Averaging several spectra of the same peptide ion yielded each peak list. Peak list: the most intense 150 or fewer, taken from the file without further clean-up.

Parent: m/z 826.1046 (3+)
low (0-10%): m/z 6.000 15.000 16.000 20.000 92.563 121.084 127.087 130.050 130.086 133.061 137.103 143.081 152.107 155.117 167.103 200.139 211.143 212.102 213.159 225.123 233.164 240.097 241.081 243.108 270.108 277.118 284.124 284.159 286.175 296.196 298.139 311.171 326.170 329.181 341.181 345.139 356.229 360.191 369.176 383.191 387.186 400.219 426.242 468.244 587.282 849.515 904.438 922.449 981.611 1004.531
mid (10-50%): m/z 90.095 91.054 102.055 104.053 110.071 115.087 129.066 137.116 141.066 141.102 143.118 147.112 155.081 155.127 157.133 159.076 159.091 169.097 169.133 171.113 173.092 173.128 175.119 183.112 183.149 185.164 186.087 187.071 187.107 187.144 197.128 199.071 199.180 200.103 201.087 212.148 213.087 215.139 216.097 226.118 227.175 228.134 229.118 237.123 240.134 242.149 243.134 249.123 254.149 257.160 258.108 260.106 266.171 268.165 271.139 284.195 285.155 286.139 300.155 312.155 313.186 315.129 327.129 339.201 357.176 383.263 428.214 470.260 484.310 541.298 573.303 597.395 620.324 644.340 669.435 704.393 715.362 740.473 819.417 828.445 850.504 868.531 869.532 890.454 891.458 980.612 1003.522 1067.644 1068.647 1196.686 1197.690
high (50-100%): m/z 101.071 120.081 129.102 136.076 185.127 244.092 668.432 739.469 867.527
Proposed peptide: LTYTGSLGEVMQESIQAALTVVR(+10) (99%)
Mods: a heavy SILAC label on R23
Matched intensity: 39%
Stretches of unproven order: L1-T2, Y3-E9, V10-Q12
Ions assigned: 185.13 [y1 +R(+10)] | 284.20 [y2 +V] | 383.26 [y3 +V] | 484.31 [y4 +T] | 597.40 [y5 +L] | 668.43 [y6 +A] | 739.47 [y7 +A] | 867.53 [y8 +Q] | 980.61 [y9 +I] | 1067.64 [y10 +S] | 1196.69 [y11 +E] | 215.14 [b2 +LT] | 922.45 [b9] | 849.52 [y8-H2O] | 850.50 [y8-NH3] | 197.13 [b2-H2O] | 360.19 [b3-H2O] | 904.44 [b9-H2O] | 187.14 [a2] | 268.17 [internal-ALT-H2O] | 271.14 [internal-QAA] | 286.14 [internal-GEV] | 286.18 [internal-ALT] | 300.16 [internal-LGE] | 311.17 [internal-SIQ-H2O] | 313.19 [internal-IQA] | 327.13 [internal-QES-H2O] | 329.18 [internal-SIQ] | 345.14 [internal-QES] | 387.19 [internal-SLGE] | 400.22 [internal-SIQA] | 101.07 [imm. Q] | 102.06 [imm. E] | 104.05 [imm. M] | 136.08 [imm. Y] | 669.44 [y6 isotope] | 740.47 [y7 isotope] | 868.53 [y8 isotope] | 869.53 [y8 2nd isotope] | 981.61 [y9 isotope] | 1068.65 [y10 isotope] | 1197.69 [y11 isotope]

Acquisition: Origin (species): Escherichia coli. The experiment used HCD for fragmentation.